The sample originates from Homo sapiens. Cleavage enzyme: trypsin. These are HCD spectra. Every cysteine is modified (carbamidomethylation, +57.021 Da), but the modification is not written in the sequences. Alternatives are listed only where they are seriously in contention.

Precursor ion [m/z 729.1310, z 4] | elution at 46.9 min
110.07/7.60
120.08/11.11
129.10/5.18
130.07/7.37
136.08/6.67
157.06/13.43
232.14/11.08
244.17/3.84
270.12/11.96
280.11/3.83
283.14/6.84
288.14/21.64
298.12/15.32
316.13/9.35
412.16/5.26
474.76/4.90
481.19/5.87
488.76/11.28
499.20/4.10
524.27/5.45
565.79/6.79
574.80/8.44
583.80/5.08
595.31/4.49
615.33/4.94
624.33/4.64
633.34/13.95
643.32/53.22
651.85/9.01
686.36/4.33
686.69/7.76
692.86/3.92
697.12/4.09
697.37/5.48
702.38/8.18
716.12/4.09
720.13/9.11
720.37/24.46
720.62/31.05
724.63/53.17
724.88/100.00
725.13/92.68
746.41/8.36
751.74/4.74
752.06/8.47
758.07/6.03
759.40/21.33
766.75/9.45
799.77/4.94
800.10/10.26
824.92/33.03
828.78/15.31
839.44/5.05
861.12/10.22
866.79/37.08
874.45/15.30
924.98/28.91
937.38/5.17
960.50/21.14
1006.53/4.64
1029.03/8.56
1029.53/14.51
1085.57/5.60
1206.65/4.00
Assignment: EWNSVKLHATVMNTLFRKDPNAEGR
Probability: 0.99
Error: +8.0 ppm
Matched intensity: 77%
Cleavages seen: 16 of 24
Species: Homo sapiens
Measured neutral mass: 2912.495 Da
Order taken from the database: E1-W2, F16-D19, P20-E23, G24-R25
Assignments: imm(H) at 110.07; imm(F) at 120.08; y2 at 232.14; int. PNA at 283.14; a2 at 288.14; b2-H2O at 298.12; b2 at 316.13; b3-H2O at 412.16; b8-H2O++ at 488.76; b4-H2O at 499.20; b10-H2O++ at 574.80; b10++ at 583.80; y10++ at 595.31; b11-H2O++ at 624.33; b11++ at 633.34; y6 at 643.32; y11++ at 651.85; y18+++ at 686.36; y18+++ isotope at 686.69; y12++ at 702.38; precursor-H2O++++ at 724.63; precursor-NH3++++ at 724.88; precursor-NH3++++ isotope at 725.13; y13++ at 759.40; y20+++ at 766.75; y21+++ at 799.77; y21+++ isotope at 800.10; y14++ at 824.92; y22+++ at 828.78; b7-H2O at 839.44; y23+++ at 866.79; y15++ at 874.45; y16++ at 924.98; y17++ at 960.50; y18++ at 1029.03; y18++ isotope at 1029.53; y19++ at 1085.57